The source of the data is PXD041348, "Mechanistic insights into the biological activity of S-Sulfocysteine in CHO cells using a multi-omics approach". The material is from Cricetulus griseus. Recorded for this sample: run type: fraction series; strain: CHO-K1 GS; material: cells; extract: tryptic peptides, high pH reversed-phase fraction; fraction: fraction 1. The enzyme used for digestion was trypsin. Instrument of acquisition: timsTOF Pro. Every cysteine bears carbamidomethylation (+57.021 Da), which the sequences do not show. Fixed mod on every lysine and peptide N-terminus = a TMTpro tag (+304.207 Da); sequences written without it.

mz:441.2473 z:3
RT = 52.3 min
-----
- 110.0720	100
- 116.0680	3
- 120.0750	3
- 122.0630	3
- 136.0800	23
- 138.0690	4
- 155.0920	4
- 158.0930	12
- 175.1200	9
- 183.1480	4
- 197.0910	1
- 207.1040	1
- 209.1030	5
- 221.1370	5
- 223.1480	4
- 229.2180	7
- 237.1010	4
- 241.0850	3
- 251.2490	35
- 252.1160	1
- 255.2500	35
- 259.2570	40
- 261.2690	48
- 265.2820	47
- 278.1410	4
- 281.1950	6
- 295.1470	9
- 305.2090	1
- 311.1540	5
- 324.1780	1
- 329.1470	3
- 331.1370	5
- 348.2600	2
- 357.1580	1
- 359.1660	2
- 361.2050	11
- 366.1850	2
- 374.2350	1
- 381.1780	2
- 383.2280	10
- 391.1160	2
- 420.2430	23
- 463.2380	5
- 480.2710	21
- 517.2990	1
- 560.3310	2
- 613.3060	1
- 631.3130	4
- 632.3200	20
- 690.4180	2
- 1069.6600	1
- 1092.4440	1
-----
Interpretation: DPDPLPAHR
P(correct): 85%
Runners-up: something else (confidence 15%)
Error: +6.8 ppm; Bond coverage: 5 of 8; Neutral mass: 1320.720 Da
Fragment assignments: 110.0720 -> Imm-H; 158.0930 -> y1-NH3; 175.1200 -> y1; 295.1470 -> y2-NH3; 366.1850 -> y3-NH3; 420.2430 -> b1; 463.2380 -> y4-NH3; 480.2710 -> y4; 517.2990 -> b2; 632.3200 -> b3; 690.4180 -> y6